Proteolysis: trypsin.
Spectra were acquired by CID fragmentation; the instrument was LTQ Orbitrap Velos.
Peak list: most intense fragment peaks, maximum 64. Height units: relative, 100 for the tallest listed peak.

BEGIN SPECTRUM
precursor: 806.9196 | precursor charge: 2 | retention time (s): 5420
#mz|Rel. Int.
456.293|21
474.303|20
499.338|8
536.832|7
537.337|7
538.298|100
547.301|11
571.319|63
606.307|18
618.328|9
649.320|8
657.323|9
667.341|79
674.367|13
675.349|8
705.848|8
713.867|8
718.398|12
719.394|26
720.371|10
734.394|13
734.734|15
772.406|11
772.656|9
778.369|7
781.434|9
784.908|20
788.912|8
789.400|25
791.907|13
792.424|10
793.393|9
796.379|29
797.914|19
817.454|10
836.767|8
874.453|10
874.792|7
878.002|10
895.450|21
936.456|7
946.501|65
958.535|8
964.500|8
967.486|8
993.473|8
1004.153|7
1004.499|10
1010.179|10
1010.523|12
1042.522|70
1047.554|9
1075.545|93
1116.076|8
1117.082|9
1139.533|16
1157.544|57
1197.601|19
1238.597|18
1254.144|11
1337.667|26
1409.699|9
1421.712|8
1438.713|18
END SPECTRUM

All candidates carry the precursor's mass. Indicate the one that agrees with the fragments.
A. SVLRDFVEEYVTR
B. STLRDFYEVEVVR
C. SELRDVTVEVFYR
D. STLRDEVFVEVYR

A - SVLRDFVEEYVTR. Series b and y, matched ions: 17 for A, 2 for B, 1 for C and 2 for D.

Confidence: very strong
Ions assigned: y4 at 538.298; b9 at 1075.545; y5 at 667.341; y8 at 1042.522; b8 at 946.501; b5 at 571.319; y9 at 1157.544; y6 at 796.379; b11 at 1337.667; b4 at 456.293; y7 at 895.450; p-H2O²⁺ at 797.914; b10 at 1238.597; b12 at 1438.713; y9-H2O at 1139.533; b6 at 718.398; b7 at 817.454; y11-NH3 at 1409.699; y10²⁺ at 657.323; y5-H2O at 649.320; b12-NH3 at 1421.712; y11²⁺ at 713.867; y6-H2O at 778.369